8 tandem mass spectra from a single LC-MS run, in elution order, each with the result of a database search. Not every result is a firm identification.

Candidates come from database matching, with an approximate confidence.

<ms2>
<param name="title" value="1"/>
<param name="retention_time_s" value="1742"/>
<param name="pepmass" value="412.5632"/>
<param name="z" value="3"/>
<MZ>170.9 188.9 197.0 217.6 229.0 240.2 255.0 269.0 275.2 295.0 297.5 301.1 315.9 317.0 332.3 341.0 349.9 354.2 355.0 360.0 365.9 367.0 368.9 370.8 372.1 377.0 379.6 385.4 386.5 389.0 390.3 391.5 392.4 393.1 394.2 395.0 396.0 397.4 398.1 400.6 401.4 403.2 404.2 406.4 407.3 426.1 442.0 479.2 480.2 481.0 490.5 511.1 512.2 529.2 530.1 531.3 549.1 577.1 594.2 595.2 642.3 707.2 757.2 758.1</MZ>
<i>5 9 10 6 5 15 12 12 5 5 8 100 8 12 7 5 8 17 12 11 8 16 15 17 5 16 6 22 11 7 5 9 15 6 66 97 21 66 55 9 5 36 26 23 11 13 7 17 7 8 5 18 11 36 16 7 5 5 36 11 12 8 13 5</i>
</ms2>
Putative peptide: unassigned

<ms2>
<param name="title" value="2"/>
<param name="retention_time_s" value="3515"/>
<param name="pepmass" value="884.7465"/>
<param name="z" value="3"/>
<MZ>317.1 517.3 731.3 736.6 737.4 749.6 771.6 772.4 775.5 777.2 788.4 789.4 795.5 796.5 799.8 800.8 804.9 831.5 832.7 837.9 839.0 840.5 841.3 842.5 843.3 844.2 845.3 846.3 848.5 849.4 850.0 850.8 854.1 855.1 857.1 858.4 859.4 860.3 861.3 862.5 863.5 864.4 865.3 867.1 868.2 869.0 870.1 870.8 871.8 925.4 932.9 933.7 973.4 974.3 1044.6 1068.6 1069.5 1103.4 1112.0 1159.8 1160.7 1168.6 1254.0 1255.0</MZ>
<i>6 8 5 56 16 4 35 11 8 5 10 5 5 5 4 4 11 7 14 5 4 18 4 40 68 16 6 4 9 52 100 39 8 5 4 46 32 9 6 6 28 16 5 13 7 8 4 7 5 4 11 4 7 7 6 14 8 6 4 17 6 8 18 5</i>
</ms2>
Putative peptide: (cam)-AHEPTYFTVDC(cam)TEAGQGDVSIGIK - very weak, 30%; AH(cam)EPTYFTVDC(cam)TEAGQGDVSIGIK - very weak, 5%
Peaks accounted for for the leading candidate:
- 317.1: y3
- 517.3: y5
- 775.5: y15^2+
- 788.4: y8
- 789.4: y8 13C
- 804.9: b13^2+
- 840.5: b14^2+
- 842.5: y23^3+
- 869.0: b15^2+
- 932.9: b16^2+
- 973.4: y10
- 1044.6: y11
- 1068.6: b19^2+
- 1112.0: b20^2+
- 1159.8: b21-H2O^2+
- 1168.6: b21^2+

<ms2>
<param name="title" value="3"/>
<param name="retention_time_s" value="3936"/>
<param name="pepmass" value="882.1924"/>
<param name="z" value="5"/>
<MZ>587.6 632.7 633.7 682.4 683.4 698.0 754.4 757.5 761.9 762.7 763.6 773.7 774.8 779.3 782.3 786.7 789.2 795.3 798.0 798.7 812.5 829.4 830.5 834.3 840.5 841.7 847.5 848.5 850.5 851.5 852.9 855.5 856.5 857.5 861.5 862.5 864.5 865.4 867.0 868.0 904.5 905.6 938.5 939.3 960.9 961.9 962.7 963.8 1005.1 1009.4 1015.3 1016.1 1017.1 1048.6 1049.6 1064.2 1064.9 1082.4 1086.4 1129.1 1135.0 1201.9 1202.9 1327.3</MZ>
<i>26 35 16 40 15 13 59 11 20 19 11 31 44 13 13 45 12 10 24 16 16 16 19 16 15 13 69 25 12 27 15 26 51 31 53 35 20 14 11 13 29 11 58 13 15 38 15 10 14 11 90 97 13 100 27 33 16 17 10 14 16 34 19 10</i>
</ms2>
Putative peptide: AYHPQC(cam)FTC(cam)VVC(cam)AC(cam)PLEGTSFIVDQANQPHC(cam)VPDYHK selected as M+1 - weak, 55%; AYHPQC(cam)FTC(cam)VVC(cam)AC(cam)PLEGTSFIVDQAN(deam)QPHC(cam)VPDYHK - very weak, 10%; AYHPQC(cam)FTC(cam)VVC(cam)AC(cam)PLEGTSFIVDQ(deam)ANQPHC(cam)VPDYHK - very weak, 10%; AYHPQC(cam)FTC(cam)VVC(cam)AC(cam)PLEGTSFIVDQANQ(deam)PHC(cam)VPDYHK - very weak, 5%
Peaks accounted for for the leading candidate:
- 632.7: b10^2+
- 682.4: b11^2+
- 698.0: y11^2+
- 757.5: b6
- 904.5: b7
- 905.6: b7 13C
- 938.5: y24^3+
- 961.9: y25^3+
- 1015.3: y26^3+
- 1048.6: y27^3+

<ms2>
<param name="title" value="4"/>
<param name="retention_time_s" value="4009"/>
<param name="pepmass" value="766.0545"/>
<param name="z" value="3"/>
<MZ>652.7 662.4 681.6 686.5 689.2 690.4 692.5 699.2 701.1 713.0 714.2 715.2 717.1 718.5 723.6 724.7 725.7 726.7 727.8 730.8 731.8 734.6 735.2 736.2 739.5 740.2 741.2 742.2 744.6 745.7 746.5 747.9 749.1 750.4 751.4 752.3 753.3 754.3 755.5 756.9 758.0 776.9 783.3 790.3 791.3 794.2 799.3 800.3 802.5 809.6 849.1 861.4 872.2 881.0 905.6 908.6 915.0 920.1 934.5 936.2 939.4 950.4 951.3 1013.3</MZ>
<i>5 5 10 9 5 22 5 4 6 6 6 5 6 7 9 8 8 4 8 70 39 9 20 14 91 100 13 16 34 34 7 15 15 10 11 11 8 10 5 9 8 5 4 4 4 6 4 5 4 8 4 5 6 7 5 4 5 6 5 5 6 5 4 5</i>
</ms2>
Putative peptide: no confident match

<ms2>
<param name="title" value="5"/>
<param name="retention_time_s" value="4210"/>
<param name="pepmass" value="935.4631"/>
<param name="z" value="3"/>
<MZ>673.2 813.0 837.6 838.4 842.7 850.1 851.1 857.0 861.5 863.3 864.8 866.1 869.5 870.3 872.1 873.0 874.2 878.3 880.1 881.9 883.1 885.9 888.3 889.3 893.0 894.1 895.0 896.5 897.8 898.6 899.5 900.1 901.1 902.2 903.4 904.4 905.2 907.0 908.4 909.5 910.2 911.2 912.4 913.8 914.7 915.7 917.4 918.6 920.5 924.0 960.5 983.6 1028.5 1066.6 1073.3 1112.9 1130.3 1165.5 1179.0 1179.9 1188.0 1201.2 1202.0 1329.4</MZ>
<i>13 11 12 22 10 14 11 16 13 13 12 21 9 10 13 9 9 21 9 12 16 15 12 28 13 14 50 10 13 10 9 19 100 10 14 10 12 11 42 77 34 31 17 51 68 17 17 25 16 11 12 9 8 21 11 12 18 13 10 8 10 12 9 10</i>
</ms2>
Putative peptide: no peptide assigned

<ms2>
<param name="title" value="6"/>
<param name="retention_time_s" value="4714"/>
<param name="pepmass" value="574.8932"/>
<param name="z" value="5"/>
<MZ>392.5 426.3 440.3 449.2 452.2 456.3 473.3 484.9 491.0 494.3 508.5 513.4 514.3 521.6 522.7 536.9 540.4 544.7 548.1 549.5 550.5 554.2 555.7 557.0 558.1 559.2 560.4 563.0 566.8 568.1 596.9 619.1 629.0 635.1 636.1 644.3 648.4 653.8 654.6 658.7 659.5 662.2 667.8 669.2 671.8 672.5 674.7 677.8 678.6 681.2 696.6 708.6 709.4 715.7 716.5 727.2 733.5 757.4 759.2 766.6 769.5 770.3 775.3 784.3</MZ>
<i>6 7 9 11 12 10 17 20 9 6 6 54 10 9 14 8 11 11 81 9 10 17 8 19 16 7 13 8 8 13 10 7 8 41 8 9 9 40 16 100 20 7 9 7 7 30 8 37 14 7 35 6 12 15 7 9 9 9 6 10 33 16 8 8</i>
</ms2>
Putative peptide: not identified

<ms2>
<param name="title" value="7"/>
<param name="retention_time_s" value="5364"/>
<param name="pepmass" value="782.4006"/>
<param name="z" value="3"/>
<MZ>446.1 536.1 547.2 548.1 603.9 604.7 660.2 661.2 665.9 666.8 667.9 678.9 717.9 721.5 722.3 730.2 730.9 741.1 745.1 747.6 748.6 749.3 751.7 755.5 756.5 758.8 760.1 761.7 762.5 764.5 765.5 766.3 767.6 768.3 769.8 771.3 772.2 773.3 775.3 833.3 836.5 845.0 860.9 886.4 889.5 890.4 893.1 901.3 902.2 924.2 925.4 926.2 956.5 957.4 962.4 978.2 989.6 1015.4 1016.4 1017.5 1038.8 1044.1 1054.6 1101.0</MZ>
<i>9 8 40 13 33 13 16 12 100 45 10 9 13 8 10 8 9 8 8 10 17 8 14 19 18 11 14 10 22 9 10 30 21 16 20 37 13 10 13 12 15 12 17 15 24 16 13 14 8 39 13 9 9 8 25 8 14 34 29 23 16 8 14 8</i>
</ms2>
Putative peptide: (cam)-LLC(cam)ESLLEPGC(cam)QLESLWIK - weak, 40%
Peaks accounted for:
- 446.1: y3
- 660.2: b5
- 665.9: y11^2+
- 730.2: y12^2+
- 775.3: y6
- 886.4: b7
- 1015.4: b8

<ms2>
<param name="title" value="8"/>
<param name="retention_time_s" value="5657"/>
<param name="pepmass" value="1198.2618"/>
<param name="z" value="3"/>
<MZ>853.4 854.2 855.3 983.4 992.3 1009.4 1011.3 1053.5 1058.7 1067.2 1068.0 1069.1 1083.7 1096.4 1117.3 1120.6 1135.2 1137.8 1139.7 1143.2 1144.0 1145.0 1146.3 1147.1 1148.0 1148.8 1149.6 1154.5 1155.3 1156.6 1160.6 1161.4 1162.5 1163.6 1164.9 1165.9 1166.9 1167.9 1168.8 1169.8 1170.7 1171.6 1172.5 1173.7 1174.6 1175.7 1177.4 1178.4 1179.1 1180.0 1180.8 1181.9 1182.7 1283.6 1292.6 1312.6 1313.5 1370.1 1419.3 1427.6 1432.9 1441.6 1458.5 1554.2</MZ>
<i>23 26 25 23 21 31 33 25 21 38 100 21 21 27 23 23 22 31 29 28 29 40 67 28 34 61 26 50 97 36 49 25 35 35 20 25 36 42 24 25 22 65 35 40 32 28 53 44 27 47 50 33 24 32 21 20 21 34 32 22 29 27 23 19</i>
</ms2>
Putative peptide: QNLLQAAGNVGQASGELLQQIGESDTDPHFQDVL - weak, 60%
Peaks accounted for:
- 1009.4: b10
- 1011.3: b20^2+
- 1053.5: y9-H2O
- 1058.7: b21-H2O^2+
- 1068.0: b21^2+
- 1096.4: b22^2+
- 1160.6: b23^2+
- 1164.9: y21^2+
- 1292.6: y24^2+
- 1312.6: b26^2+
- 1370.1: b27^2+
- 1427.6: y27^2+
- 1441.6: y13-H2O

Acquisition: Proteins were cut into peptides with trypsin. Frag. method: CID. MS2 resolution: low (0.5 m/z tolerance).